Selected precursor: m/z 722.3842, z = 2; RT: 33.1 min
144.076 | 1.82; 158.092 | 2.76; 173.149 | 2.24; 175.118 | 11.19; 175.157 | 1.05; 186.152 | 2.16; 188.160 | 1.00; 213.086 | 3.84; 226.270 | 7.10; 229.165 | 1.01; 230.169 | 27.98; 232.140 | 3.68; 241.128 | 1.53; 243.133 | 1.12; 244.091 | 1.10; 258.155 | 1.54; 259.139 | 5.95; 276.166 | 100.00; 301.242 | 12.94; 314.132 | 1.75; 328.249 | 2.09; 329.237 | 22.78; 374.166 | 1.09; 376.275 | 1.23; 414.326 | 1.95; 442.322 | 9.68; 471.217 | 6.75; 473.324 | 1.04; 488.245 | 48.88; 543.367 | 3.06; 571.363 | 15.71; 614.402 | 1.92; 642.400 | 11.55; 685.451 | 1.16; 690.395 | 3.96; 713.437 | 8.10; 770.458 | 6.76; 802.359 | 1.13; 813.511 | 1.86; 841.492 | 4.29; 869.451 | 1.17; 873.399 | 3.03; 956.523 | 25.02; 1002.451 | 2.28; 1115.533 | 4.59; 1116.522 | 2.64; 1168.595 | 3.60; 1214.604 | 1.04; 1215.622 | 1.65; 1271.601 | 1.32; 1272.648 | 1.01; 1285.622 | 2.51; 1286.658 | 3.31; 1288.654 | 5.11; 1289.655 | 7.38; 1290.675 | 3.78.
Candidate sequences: {"[TMT6plex]-VLEAAGADPDTR": "confident"}
PTMs: a TMT 6/10/11-plex tag on the N-terminus | Molecular formula: C58[13C]4H103N16[15N]O22 | Mass error: -2.1 ppm | Share of listed intensity explained: 85% | Cleavages seen: 10 of 11 | Measured neutral mass: 1442.754 Da
Ion assignments:
144.076 | 1.82 [unknown]; 158.092 | 2.76 [y1-NH3]; 173.149 | 2.24 [unknown]; 175.118 | 11.19 [y1]; 175.157 | 1.05 [unknown]; 186.152 | 2.16 [unknown]; 188.160 | 1.00 [unknown]; 213.086 | 3.84 [int DP]; 226.270 | 7.10 [unknown]; 229.165 | 1.01 [unknown]; 230.169 | 27.98 [cleaved tag]; 232.140 | 3.68 [unknown]; 241.128 | 1.53 [unknown]; 243.133 | 1.12 [int LE]; 244.091 | 1.10 [int GAD]; 258.155 | 1.54 [y2-H2O]; 259.139 | 5.95 [y2-NH3]; 276.166 | 100.00 [y2]; 301.242 | 12.94 [a1]; 314.132 | 1.75 [int PDT]; 328.249 | 2.09 [unknown]; 329.237 | 22.78 [b1]; 374.166 | 1.09 [y3-NH3]; 376.275 | 1.23 [unknown]; 414.326 | 1.95 [a2]; 442.322 | 9.68 [b2]; 471.217 | 6.75 [y4-NH3]; 473.324 | 1.04 [unknown]; 488.245 | 48.88 [y4]; 543.367 | 3.06 [a3]; 571.363 | 15.71 [b3]; 614.402 | 1.92 [a4]; 642.400 | 11.55 [b4]; 685.451 | 1.16 [unknown]; 690.395 | 3.96 [unknown]; 713.437 | 8.10 [b5]; 770.458 | 6.76 [b6]; 802.359 | 1.13 [y8]; 813.511 | 1.86 [unknown]; 841.492 | 4.29 [b7]; 869.451 | 1.17 [unknown]; 873.399 | 3.03 [y9]; 956.523 | 25.02 [b8]; 1002.451 | 2.28 [y10]; 1115.533 | 4.59 [y11]; 1116.522 | 2.64 [unknown]; 1168.595 | 3.60 [b10]; 1214.604 | 1.04 [unknown]; 1215.622 | 1.65 [unknown]; 1271.601 | 1.32 [unknown]; 1272.648 | 1.01 [unknown]; 1285.622 | 2.51 [unknown]; 1286.658 | 3.31 [unknown]; 1288.654 | 5.11 [unknown]; 1289.655 | 7.38 [unknown]; 1290.675 | 3.78 [unknown].

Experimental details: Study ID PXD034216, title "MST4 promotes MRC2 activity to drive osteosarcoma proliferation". The material is from Homo sapiens. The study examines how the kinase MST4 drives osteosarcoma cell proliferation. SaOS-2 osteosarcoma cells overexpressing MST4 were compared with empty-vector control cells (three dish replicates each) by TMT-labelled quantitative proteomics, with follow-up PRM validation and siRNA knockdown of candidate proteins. The sample: strain: SaOS-2; material: osteosarcoma cells; tmt mix: MST4 overexpression and empty vector control, three replicates each. The proteins had been digested by trypsin. Recorded with HCD fragmentation (instrument: Orbitrap Fusion).